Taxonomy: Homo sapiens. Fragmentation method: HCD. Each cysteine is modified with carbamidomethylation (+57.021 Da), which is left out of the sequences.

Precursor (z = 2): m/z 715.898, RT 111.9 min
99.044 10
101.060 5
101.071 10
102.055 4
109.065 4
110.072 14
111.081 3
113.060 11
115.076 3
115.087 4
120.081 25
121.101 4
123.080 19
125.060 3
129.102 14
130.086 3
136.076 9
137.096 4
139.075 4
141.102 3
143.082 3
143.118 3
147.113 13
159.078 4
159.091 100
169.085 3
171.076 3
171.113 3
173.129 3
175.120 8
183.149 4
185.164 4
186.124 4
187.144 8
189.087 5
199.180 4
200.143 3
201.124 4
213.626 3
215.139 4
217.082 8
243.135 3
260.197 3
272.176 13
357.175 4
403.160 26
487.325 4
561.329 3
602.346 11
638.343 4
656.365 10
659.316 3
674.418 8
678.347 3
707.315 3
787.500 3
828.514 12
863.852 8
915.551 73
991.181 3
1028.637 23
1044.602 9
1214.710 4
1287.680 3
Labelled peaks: 147.113 [y(1) +K]; 260.197 [y(2) +I]; 487.325 [y(4) +QV]; 602.346 [y(5) +D]; 828.514 [y(7) +LL]; 915.551 [y(8) +S]; 1028.637 [y(9) +L]; 1214.710 [y(10) +W]; 217.082 [b(2) +TD]; 403.160 [b(3) +W]; 129.102 [y(1)-H2O]; 130.086 [y(1)-NH3]; 656.365 [y(11)-H2O²⁺]; 189.087 [a(2)]; 173.129 [LS-CO internal]; 201.124 [LS internal]; 357.175 [LDQ internal]; 101.071 [Imm-Q]; 159.091 [Imm-W]
Candidate peptides:
- TDWLSLLDQVIK 0.99
Modified residues: none
Molecular formula: C66H107N15O20
Monoisotopic mass: 1429.7817 Da
Bond coverage: 8 of 11
Source protein: Dystrophin (DMD, P11532)
Protein's organism: Homo sapiens
Measured neutral mass: 1429.781 Da
Order taken from the database: T1-D2, Q9-V10